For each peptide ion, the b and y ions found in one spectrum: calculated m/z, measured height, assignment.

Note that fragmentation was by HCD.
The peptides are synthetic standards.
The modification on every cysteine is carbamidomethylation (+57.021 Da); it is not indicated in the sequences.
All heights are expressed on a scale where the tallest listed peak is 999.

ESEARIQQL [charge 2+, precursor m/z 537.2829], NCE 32
132.102: 767 y1
217.082: 214 b2
260.160: 285 y2
573.263: 375 b5
657.404: 357 y5
686.347: 250 b6
728.441: 856 y6
814.405: 999 b7
857.484: 892 y7
942.464: 321 b8
944.516: 321 y8

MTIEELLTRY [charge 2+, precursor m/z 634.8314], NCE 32
182.081: 40 y1
233.095: 340 b2
338.182: 60 y2
346.180: 30 b3
439.230: 210 y3
475.222: 50 b4
552.314: 340 y4
604.265: 30 b5
665.398: 360 y5
717.349: 20 b6
794.441: 599 y6
923.483: 999 y7
1036.567: 629 y8
1087.582: 10 b9
1137.615: 240 y9

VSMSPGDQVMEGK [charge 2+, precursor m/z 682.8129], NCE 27
187.108: 150 b2
204.134: 80 y2
318.148: 50 b3
333.177: 40 y3
405.180: 140 b4
464.217: 70 y4
480.726: 599 y9^2
524.242: 200 y10^2
563.286: 30 y5
589.763: 40 y11^2
633.279: 20 y12^2
691.344: 30 y6
806.371: 20 y7
863.393: 90 y8
901.408: 10 b9
960.445: 999 y9
1047.478: 340 y10
1161.491: 20 b11
1178.518: 140 y11
1265.550: 90 y12

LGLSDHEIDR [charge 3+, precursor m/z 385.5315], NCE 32
171.113: 529 b2
175.119: 729 y1
290.146: 150 y2
335.169: 999 y5^2
392.683: 310 y6^2
403.230: 470 y3
436.199: 969 y7^2
492.741: 320 y8^2
521.252: 719 y9^2
532.273: 939 y4
669.331: 769 y5
752.357: 30 b7
784.358: 300 y6
871.390: 749 y7

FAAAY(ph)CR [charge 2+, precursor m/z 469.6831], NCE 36
175.119: 160 y1
219.113: 390 b2
290.150: 50 b3
325.112: 80 y4^2
335.150: 80 y2
360.630: 30 y5^2
578.179: 300 y3
649.216: 519 y4
720.253: 999 y5
791.291: 390 y6

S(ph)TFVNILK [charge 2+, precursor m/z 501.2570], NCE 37
147.113: 659 y1
260.197: 629 y2
269.053: 20 b2
367.234: 40 y6^2
373.281: 200 y3
416.122: 30 b3
487.324: 659 y4
586.392: 999 y5
733.461: 549 y6
834.508: 110 y7

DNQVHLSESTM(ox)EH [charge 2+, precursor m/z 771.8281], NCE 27
156.077: 999 y1
230.077: 111 b2
285.119: 111 y2
358.136: 777 b3
432.155: 111 y3
457.204: 333 b4
533.202: 55 y4
543.730: 389 y9^2
593.264: 166 y10^2
594.263: 555 b5
620.234: 166 y5
657.293: 111 y11^2
707.347: 500 b6
714.315: 500 y12^2
749.277: 111 y6
794.379: 166 b7
836.309: 666 y7
923.422: 111 b8
949.393: 444 y8
1086.452: 721 y9
1185.521: 111 y10
1387.579: 111 b12

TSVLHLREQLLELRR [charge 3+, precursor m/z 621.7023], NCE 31
175.119: 999 y1
189.087: 312 b2
222.656: 437 y3^2
287.177: 42 y4^2
288.155: 291 b3
343.719: 83 y5^2
400.261: 62 y6^2
401.239: 42 b4
404.245: 42 b7^2
444.304: 125 y3
464.290: 208 y7^2
468.767: 21 b8^2
528.812: 62 y8^2
532.796: 270 b9^2
538.298: 104 b5
573.347: 166 y4
589.338: 229 b10^2
606.862: 187 y9^2
645.880: 104 b11^2
651.382: 42 b6
663.404: 354 y10^2
686.431: 125 y5
731.934: 687 y11^2
788.476: 479 y12^2
799.515: 42 y6
838.010: 208 y13^2
844.994: 437 b14^2
881.526: 62 y14^2
936.526: 62 b8
1064.585: 21 b9
1419.795: 62 b12

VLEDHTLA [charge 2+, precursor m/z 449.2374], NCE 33
213.160: 599 b2
348.172: 100 b6^2
441.246: 290 y4
556.273: 220 y5
594.288: 150 b5
685.315: 999 y6
695.336: 260 b6
798.399: 719 y7